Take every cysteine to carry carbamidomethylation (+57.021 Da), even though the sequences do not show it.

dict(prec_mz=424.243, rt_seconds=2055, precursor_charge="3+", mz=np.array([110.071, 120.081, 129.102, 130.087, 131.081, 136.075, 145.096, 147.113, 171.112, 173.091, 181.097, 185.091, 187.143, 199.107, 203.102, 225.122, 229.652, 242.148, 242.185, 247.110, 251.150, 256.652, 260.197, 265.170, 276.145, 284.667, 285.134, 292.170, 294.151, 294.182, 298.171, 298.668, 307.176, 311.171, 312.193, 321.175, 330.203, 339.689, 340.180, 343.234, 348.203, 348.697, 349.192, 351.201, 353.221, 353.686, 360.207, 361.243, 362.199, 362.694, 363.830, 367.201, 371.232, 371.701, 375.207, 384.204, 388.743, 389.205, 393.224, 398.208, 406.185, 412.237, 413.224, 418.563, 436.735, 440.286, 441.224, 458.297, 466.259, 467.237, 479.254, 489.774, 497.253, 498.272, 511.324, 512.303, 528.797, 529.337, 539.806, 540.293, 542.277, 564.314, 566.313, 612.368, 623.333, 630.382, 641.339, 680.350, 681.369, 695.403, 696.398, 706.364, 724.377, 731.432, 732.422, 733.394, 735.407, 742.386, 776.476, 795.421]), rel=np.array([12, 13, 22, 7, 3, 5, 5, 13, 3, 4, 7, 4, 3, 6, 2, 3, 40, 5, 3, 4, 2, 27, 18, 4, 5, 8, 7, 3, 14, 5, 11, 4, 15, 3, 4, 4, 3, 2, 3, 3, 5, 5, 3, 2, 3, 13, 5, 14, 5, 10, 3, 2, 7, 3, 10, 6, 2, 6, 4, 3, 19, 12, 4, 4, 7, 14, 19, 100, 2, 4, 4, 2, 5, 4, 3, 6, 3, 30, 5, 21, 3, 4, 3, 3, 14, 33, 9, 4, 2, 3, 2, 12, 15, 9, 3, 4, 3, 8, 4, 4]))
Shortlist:
1. GVHFVTTAPTLK (prob. 0.99)
PTMs: none
Calculated mass: 1269.7081 Da
Share of listed intensity explained: 62%
Backbone bonds with an ion: 8 of 11
Observed mass: 1269.707 Da
Residues whose order the peaks leave open: G1-F4
Fragment assignments: 110.071 (imm. H), 120.081 (imm. F), 129.102 (a2), 130.087 (y1-NH3), 145.096 (internal-TA-CO), 147.113 (y1), 171.112 (internal-PT-CO), 173.091 (internal-TA), 181.097 (internal-PT-H2O), 185.091 (internal-TT-H2O), 199.107 (internal-PT), 203.102 (internal-TT), 229.652 (y4++), 242.185 (y2-H2O), 260.197 (y2), 265.170 (y5++), 276.145 (b3-H2O), 285.134 (internal-HF), 294.182 (internal-PTL-H2O), 312.193 (internal-PTL), 321.175 (b6++), 343.234 (y3-H2O), 361.243 (y3), 362.694 (b7-H2O++), 371.701 (b7++), 384.204 (internal-VHF), 398.208 (b8-H2O++), 418.563 (parent-NH3+++), 440.286 (y4-H2O), 441.224 (b4), 458.297 (y4), 511.324 (y5-H2O), 512.303 (y5-NH3), 529.337 (y5), 540.293 (b5), 612.368 (y6-H2O), 623.333 (b6-H2O), 630.382 (y6), 641.339 (b6), 724.377 (b7-H2O), 731.432 (y7), 742.386 (b7), 795.421 (b8-H2O)

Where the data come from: Sample conditions: run type: standard. Note that fragmentation was by HCD. Source: synthetic peptides.